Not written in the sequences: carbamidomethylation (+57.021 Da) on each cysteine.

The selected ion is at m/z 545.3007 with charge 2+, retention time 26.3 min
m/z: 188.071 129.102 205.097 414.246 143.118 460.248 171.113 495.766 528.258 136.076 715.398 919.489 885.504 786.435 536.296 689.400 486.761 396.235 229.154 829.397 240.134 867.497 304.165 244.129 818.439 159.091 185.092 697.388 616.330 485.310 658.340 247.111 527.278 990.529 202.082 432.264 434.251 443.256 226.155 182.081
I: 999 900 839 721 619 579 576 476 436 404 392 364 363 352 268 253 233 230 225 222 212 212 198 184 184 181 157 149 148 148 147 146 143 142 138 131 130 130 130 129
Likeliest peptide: VATEKEKVW (very strong)
Formula: C50H80N12O15
Theoretical neutral mass: 1088.5866 Da
Explained intensity: 52%
Bonds covered: 7 of 8
From protein: ATP-dependent RNA helicase DDX1 (DDX1, Q92499)
Labelled peaks: 205.10 is y1; 304.17 is y2; 432.26 is y3; 689.40 is y5; 818.44 is y6; 919.49 is y7; 460.25 is y7²⁺; 990.53 is y8; 495.77 is y8²⁺; 171.11 is b2; 658.34 is b6; 786.44 is b7; 885.50 is b8; 443.26 is b8²⁺; 486.76 is y8-H2O²⁺; 867.50 is b8-H2O; 434.25 is b8-H2O²⁺; 143.12 is a2; 536.30 is parent-H2O²⁺; 485.31 is internal KEKV; 159.09 is Imm-W

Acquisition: Source species: Homo sapiens. Recorded for this sample: strain: HEK 293T; extract: chymotrypsin digest. Protease used: chymotrypsin. Instrument: Q Exactive (fragmentation by HCD).